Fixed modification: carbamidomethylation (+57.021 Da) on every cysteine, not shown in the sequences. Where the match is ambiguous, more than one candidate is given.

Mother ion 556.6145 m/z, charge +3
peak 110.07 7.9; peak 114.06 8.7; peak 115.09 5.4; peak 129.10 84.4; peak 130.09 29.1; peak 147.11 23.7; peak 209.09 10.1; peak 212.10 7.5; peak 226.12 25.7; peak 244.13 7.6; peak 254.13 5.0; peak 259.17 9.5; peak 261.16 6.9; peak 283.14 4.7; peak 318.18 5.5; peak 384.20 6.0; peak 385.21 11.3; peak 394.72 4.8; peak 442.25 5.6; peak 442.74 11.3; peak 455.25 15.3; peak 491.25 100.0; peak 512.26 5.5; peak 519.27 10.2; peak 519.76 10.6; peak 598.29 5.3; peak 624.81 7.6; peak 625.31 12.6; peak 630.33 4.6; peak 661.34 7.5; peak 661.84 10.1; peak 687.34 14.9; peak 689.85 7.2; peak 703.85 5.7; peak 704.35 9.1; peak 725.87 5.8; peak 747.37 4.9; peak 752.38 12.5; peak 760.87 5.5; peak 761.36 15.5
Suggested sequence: [Carbamyl]-ANRGATRPNGPNTGNK
Posterior probability: 0.35
Neutral mass: 1666.822 Da
Peaks accounted for:
  129.10 y1-H2O
  130.09 y1-NH3
  147.11 y1
  212.10 int. PN
  244.13 y2-NH3
  261.16 y2
  318.18 y3
  491.25 b9^2
  519.27 y10-NH3^2
  519.76 b10^2
  625.31 b12^2
  630.33 y6
  687.34 y7
  704.35 b14^2
  752.38 b7-H2O
  761.36 b15^2

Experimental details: Sample species: Mus musculus. Recorded for this sample: fraction: SAX fraction pH 11. Protease used: trypsin. Frag. method: HCD.